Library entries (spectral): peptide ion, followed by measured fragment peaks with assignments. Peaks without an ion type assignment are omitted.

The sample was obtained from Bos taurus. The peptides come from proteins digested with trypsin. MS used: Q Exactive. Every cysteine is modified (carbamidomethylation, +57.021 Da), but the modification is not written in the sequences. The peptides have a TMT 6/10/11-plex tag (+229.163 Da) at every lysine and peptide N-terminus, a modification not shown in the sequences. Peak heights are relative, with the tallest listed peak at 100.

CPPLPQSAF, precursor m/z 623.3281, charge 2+
101.0707: 7 [Q immonium],
120.0805: 40 [F immonium],
133.0431: 4 [C(cam) immonium],
166.0860: 22 [y1],
230.1700: 46 [whole tag],
237.1229: 6 [y2],
295.1399: 42 [int PQS-18],
308.1969: 5 [int PPL],
313.1505: 20 [int PQS],
362.2065: 11 [a1],
390.2002: 71 [b1],
487.2536: 19 [b2],
549.2646: 5 [y5],
556.3054: 4 [a3],
669.3947: 30 [a4],
697.3895: 100 [b4]
Reliability: confident

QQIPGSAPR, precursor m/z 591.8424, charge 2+
112.0866: 11 [R-17 immonium],
158.0922: 8 [y1-17],
175.1184: 19 [y1],
230.1699: 100 [whole tag],
255.1445: 44 [y2-17],
272.1707: 15 [y2],
313.1496: 7 [int PGSA],
330.2342: 13 [a1],
358.2283: 28 [b1],
458.2925: 8 [a2],
486.2868: 48 [b2],
567.2873: 10 [y6-17],
571.3784: 11 [a3],
582.8376: 8 [precursor-18^2+],
583.3314: 10 [precursor-17^2+],
584.3145: 37 [y6],
599.3698: 39 [b3],
697.3994: 9 [y7],
825.4548: 12 [y8],
840.4744: 12 [b6],
911.5120: 10 [b7]
Reliability: confident

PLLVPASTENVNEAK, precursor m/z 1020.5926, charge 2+
230.1700: 75 [whole tag],
376.2755: 31 [y1],
412.3118: 20 [a2],
440.3069: 55 [b2],
447.3123: 20 [y2],
525.3961: 13 [a3],
553.3906: 100 [b3],
576.3533: 6 [y3],
624.4650: 10 [a4],
652.4588: 77 [b4],
690.3983: 13 [y4],
789.4709: 4 [y5],
903.5138: 6 [y6],
1012.0820: 4 [precursor-17^2+],
1220.6385: 5 [y9],
1371.7098: 5 [y11-17],
1388.7236: 66 [y11],
1487.7863: 11 [y12],
1600.8704: 3 [y13]
Reliability: confident